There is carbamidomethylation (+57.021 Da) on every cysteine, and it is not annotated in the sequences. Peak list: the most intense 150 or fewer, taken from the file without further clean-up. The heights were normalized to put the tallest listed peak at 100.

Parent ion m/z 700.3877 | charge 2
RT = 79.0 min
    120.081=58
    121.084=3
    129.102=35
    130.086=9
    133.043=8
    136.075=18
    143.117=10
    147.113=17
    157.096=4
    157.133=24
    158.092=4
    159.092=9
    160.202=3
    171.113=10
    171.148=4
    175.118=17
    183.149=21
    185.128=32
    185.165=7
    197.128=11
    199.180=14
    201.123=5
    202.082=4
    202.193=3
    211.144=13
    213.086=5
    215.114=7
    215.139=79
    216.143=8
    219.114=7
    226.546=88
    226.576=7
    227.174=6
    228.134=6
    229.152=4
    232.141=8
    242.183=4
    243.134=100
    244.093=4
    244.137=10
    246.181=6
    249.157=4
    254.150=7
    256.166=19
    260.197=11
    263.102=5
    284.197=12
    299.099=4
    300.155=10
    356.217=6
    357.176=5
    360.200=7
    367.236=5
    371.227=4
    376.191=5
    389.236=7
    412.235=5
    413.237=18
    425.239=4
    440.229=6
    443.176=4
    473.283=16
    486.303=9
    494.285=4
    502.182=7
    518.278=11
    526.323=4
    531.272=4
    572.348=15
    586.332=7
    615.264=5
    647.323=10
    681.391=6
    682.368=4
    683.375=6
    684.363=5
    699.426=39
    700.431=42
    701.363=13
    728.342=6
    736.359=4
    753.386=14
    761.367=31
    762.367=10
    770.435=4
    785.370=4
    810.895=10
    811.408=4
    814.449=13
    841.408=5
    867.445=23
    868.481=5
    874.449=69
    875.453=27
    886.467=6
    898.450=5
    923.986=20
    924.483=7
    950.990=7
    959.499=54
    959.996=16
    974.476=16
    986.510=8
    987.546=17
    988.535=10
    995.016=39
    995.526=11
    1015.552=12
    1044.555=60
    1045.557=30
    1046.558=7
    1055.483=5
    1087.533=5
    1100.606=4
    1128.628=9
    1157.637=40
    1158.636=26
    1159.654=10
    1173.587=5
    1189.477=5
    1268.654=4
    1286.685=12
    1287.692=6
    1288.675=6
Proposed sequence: IELGILNEEELK
Assignment confidence: secure, 99%
Mass error: +0.2 ppm
Bond coverage: 11 of 11
Protein: tRNA threonylcarbamoyladenosine biosynthesis protein TsaE (Ferpe_0207, H9UA15)
Protein positions: 9-20
Organism: Fervidobacterium pennivorans
Residues whose order the peaks leave open: none
Fragment ions:
y1 147.113
y2 260.197
y3 389.236
y4 518.278
y5 647.323
y6 761.367
y7 874.449
y9 1044.555
y10 1157.637
y11 1286.685
b2 243.134
b3 356.217
b4 413.237
b5 526.323
y1-H2O 129.102
y1-NH3 130.086
y3-H2O 371.227
a2 215.139
internal-LGI 284.197
internal-ELG 300.155
internal-LNE 357.176
a2 13C 216.143
b2 13C 244.137
y6 13C 762.367
y7 13C 875.453
y9 13C 1045.557
y9 13C2 1046.558
y10 13C 1158.636
y11 13C 1287.692

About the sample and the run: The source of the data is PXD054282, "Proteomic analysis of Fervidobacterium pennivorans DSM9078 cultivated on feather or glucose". The sample material stems from Fervidobacterium pennivorans DSM 9078. The sample: strain: DSM 9078; genome: CP003260. Digestion of the proteins employed trypsin. Recorded on Orbitrap Exploris 480.